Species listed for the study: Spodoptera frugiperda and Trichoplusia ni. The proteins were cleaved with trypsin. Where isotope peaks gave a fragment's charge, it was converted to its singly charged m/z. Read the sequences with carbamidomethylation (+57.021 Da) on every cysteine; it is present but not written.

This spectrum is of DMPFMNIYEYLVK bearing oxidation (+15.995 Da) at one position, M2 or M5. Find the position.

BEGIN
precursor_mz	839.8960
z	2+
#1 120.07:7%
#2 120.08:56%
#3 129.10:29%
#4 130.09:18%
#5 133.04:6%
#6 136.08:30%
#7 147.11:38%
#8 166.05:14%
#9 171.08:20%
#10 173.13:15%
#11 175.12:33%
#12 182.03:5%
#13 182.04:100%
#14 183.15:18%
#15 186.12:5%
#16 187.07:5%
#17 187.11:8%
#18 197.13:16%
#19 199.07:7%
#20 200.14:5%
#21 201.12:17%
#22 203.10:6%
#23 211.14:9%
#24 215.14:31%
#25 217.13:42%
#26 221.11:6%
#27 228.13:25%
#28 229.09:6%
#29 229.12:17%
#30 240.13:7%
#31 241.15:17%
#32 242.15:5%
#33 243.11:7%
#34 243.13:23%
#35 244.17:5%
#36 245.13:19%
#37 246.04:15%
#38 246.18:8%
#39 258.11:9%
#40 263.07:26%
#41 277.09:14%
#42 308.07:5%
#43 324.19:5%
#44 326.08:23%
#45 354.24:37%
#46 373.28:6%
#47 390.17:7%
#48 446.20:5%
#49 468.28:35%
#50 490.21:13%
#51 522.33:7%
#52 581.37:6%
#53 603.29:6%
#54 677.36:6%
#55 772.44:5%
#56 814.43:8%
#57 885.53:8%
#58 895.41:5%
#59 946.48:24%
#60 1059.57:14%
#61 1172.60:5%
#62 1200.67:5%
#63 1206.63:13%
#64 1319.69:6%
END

DM[Oxidation]PFMNIYEYLVK, with M2 as the site. M2, not M5, is consistent with b2 at 263.07, y9 at 1172.60 and y10 at 1319.69.

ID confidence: confident, 99%
Assignments: 147.11 [y1], 246.18 [y2], 522.33 [y4], 814.43 [y6], 1172.60 [y9], 1319.69 [y10], 263.07 [b2], 129.10 [y1-H2O], 130.09 [y1-NH3], 199.07 [b2-CH4SO], 490.21 [int(PFMN)], 603.29 [int(PFMNI)], 120.08 [immonium F], 136.08 [immonium Y]